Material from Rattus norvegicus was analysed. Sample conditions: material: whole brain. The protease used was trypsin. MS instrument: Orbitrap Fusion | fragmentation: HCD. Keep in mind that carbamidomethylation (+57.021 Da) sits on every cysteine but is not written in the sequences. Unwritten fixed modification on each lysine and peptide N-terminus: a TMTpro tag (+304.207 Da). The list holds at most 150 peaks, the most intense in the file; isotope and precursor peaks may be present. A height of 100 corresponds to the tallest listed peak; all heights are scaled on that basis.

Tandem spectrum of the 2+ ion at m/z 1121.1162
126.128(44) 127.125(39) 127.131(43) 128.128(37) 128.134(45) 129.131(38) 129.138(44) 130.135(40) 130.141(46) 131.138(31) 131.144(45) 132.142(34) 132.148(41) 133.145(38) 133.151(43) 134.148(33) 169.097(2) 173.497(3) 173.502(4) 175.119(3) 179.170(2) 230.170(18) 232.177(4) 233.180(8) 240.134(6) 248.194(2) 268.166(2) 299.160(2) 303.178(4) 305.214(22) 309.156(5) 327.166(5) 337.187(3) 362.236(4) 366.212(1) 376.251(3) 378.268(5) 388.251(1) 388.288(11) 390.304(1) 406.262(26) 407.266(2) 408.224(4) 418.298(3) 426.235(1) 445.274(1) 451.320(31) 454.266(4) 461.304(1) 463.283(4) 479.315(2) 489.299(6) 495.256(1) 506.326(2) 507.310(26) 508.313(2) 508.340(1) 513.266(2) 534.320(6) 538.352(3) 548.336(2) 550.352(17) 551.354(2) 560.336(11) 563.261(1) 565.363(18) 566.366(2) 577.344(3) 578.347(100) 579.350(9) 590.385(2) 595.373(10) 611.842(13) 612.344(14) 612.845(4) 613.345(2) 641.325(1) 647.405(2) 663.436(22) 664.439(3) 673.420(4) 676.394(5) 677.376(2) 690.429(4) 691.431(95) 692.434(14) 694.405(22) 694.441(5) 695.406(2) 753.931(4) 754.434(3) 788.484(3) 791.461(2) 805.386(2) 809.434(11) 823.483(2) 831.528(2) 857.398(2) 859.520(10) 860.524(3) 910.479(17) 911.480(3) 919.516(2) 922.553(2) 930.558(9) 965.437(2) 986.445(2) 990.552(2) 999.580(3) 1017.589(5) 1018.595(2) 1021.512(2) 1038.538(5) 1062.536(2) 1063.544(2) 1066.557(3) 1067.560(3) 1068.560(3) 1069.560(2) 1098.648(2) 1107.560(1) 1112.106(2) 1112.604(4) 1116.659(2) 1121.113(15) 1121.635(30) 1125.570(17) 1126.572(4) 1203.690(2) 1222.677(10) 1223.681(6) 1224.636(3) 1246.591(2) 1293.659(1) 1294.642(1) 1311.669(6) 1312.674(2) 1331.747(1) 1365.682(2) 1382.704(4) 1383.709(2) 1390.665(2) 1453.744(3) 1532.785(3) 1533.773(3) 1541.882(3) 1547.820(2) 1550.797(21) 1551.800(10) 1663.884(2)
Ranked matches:
1. TTALPAASVSQTDENK: very high
Molecular formula: C83[13C]14H163N21[15N]4O34
Calculated mass: 2240.2145 Da
Mass error: +1.5 ppm
Bond coverage: 15 of 15
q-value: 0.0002
Neutral mass: 2240.218 Da
Order not fixed by the main ion series: none
Assignments: 451.32 y1; 565.36 y2; 694.41 y3; 809.43 y4; 910.48 y5; 1038.54 y6; 1125.57 y7; 1224.64 y8; 1311.67 y9; 1382.70 y10; 1453.74 y11; 1550.80 y12; 1663.88 y13; 406.26 b1; 507.31 b2; 578.35 b3; 691.43 b4; 788.48 b5; 859.52 b6; 930.56 b7; 1017.59 b8; 1116.66 b9; 1203.69 b10; 1331.75 b11; 1547.82 b13; 548.34 y2-NH3; 676.39 y3-H2O; 677.38 y3-NH3; 1021.51 y6-NH3; 1107.56 y7-H2O; 1293.66 y9-H2O; 1294.64 y9-NH3; 1365.68 y10-NH3; 1532.79 y12-H2O; 1533.77 y12-NH3; 489.30 b2-H2O; 560.34 b3-H2O; 673.42 b4-H2O; 999.58 b8-H2O; 1098.65 b9-H2O; 378.27 a1; 479.32 a2; 550.35 a3; 663.44 a4; 831.53 a6; 1112.11 p-H2O²⁺; 1112.60 p-NH3²⁺; 1121.11 p²⁺; 169.10 internal PA; 240.13 internal PAA; 327.17 internal PAAS; 426.24 internal PAASV; 513.27 internal PAASVS; 305.21 whole tag; 126.13 reporter; 127.13 reporter; 127.13 reporter; 128.13 reporter; 128.13 reporter; 129.13 reporter; 129.14 reporter; 130.14 reporter; 130.14 reporter; 131.14 reporter; 131.14 reporter; 132.14 reporter; 132.15 reporter; 133.15 reporter; 133.15 reporter; 134.15 reporter; 407.27 b1 iso1; 508.31 b2 iso1; 551.35 a3 iso1; 566.37 y2 iso1; 579.35 b3 iso1; 664.44 a4 iso1; 692.43 b4 iso1; 695.41 y3 iso1; 860.52 b6 iso1; 911.48 y5 iso1; 1018.60 b8 iso1; 1126.57 y7 iso1; 1312.67 y9 iso1; 1383.71 y10 iso1; 1551.80 y12 iso1